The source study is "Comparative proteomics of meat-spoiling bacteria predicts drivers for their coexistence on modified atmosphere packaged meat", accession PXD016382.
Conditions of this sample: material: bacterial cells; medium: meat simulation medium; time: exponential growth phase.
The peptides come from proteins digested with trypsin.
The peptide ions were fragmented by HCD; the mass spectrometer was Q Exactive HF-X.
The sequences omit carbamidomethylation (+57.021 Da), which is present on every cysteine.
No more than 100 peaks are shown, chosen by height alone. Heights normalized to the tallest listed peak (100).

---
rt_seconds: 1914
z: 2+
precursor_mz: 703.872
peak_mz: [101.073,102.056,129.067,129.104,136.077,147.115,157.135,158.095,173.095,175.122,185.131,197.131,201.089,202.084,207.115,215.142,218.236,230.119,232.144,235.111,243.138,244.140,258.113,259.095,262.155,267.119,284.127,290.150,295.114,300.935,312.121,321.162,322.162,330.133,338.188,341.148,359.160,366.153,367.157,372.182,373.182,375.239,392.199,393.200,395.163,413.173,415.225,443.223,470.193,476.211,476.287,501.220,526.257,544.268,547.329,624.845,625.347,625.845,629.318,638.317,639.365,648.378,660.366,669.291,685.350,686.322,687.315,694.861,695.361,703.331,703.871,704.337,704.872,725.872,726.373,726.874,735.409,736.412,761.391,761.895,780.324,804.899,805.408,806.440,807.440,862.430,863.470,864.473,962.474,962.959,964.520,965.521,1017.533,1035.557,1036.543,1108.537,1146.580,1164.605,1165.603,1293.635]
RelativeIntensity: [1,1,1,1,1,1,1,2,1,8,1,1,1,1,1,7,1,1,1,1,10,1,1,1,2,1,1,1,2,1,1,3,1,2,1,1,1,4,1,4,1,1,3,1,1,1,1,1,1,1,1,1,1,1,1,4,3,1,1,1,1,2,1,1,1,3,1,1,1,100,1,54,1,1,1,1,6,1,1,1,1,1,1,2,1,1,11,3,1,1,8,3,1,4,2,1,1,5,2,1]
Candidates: {"IEEATGASTATISR": 0.99}
Molecular formula: C57H99N17O24
Calculated monoisotopic mass: 1405.7049 Da
Bonds covered: 13 of 13
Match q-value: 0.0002
Protein match: Transcriptional repressor (yerC, A0A1D2LXI4)
Measured neutral mass: 1405.729 Da
Residues whose order the peaks leave open: none
Annotated peaks: {"175.122": "y1 +R", "262.155": "y2 +S", "375.239": "y3 +I", "476.287": "y4 +T", "547.329": "y5 +A", "648.378": "y6 +T", "735.409": "y7 +S", "806.440": "y8 +A", "863.470": "y9 +G", "964.520": "y10 +T", "1035.557": "y11 +A", "1164.605": "y12 +E", "1293.635": "y13 +E", "243.138": "b2 +IE", "372.182": "b3 +E", "443.223": "b4 +A", "544.268": "b5 +T", "158.095": "y1-17", "1146.580": "y12-18", "638.317": "y13-18^2", "526.257": "b5-18", "215.142": "a2", "415.225": "a4", "694.861": "parent-18^2", "695.361": "parent-17^2", "703.871": "parent^2", "101.073": "internal GA-28", "129.067": "internal GA", "173.095": "internal AT", "201.089": "internal EA", "230.119": "internal ATG", "259.095": "internal EE", "312.121": "internal EEA-18", "330.133": "internal EEA", "359.160": "internal EATG", "102.056": "E immonium", "244.140": "b2 13C", "373.182": "b3 13C", "736.412": "y7 13C", "807.440": "y8 13C", "864.473": "y9 13C", "965.521": "y10 13C", "1165.603": "y12 13C"}